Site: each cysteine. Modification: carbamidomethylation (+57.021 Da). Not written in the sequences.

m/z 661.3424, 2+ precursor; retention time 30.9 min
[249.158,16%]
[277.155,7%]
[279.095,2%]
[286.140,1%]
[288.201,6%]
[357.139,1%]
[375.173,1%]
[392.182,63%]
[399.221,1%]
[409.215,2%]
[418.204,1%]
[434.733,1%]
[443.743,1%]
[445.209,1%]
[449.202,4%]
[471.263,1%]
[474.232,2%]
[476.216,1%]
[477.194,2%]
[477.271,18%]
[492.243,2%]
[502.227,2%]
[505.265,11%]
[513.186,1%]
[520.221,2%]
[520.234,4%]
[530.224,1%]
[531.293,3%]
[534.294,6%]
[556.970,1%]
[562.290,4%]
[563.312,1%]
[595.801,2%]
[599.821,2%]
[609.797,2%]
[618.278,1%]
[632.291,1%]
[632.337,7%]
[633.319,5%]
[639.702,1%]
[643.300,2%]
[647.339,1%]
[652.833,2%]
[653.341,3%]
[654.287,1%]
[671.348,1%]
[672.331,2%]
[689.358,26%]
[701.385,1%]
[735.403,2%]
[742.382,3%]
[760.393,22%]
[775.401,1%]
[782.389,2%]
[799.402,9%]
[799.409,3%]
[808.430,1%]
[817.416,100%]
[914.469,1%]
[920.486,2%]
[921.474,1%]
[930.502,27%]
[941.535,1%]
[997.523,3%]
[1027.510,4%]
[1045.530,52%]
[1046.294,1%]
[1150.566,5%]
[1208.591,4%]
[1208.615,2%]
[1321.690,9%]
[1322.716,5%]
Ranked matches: {"LYDIGAGTNEIR": "very strong, 99%"}
PTMs: none
Calculated monoisotopic mass: 1320.6674 Da
Mass error: +2.2 ppm
From protein: Isovaleryl-CoA dehydrogenase, mitochondrial (CCNA_02254, A0A0H3C9D3)
Position in protein: 364-375
Species: Caulobacter vibrioides
Observed mass: 1320.670 Da
Order taken from the database: N9-E10, I11-R12
Ion assignments: 288.201 is y2, 531.293 is y4, 632.337 is y5, 689.358 is y6, 760.393 is y7, 817.416 is y8, 409.215 is y8++, 930.502 is y9, 1045.530 is y10, 1208.591 is y11, 277.155 is b2, 392.182 is b3, 505.265 is b4, 562.290 is b5, 633.319 is b6, 671.348 is y6-H2O, 742.382 is y7-H2O, 799.402 is y8-H2O, 1027.510 is y10-H2O, 595.801 is y11-H2O++, 672.331 is b7-H2O, 249.158 is a2, 477.271 is a4, 534.294 is a5, 652.833 is parent-NH3++, 279.095 is internal YD, 286.140 is internal DIG, 449.202 is internal YDIG, 653.341 is parent-NH3++ 13C

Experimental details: In terms of species, the sample is from Caulobacter vibrioides NA1000. Recorded for this sample: strain: NA1000; medium: PYE. Enzyme used for proteolysis: trypsin. Spectra were acquired on timsTOF Pro.